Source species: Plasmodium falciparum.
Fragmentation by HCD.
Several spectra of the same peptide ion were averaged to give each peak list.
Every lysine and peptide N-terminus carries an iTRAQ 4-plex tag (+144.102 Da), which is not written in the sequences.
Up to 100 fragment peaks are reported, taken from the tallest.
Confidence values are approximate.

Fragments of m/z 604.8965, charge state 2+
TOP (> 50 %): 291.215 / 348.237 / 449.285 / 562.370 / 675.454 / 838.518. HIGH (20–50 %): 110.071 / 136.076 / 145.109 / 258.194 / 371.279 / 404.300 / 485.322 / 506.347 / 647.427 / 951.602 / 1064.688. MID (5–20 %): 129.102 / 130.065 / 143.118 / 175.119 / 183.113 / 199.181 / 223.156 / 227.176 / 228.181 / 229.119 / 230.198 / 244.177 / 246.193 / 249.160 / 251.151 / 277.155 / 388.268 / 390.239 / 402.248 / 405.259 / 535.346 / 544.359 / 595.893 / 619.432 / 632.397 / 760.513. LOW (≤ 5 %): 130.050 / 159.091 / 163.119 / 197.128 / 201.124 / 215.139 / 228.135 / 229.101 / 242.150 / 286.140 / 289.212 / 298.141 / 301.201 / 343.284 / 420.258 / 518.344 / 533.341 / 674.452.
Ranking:
#1 LLYILTGK: 0.99
Chemical formula: C53[13C]6H101N11[15N]2O13
Monoisotopic mass: 1207.7784 Da
Cleavages seen: 7 of 7
Peaks accounted for: 562.370 [y4]; 449.285 [y3]; 291.215 [y1]; 348.237 [y2]; 675.454 [y5]; 838.518 [y6]; 145.109 [intact tag]; 371.279 [b2]; 951.602 [y7]; 506.347 [a3]; 258.194 [b1]; 136.076 [Y immonium]; 647.427 [b4]; 230.198 [a1]; 277.155 [internal LY]; 390.239 [internal LYI]; 249.160 [internal LY-CO]; 544.359 [y4-H2O]; 619.432 [a4]; 760.513 [b5]; 227.176 [internal IL]; 595.893 [precursor-H2O²⁺]; 199.181 [internal IL-CO]; 215.139 [internal LT]; 343.284 [a2]; 197.128 [internal LT-H2O]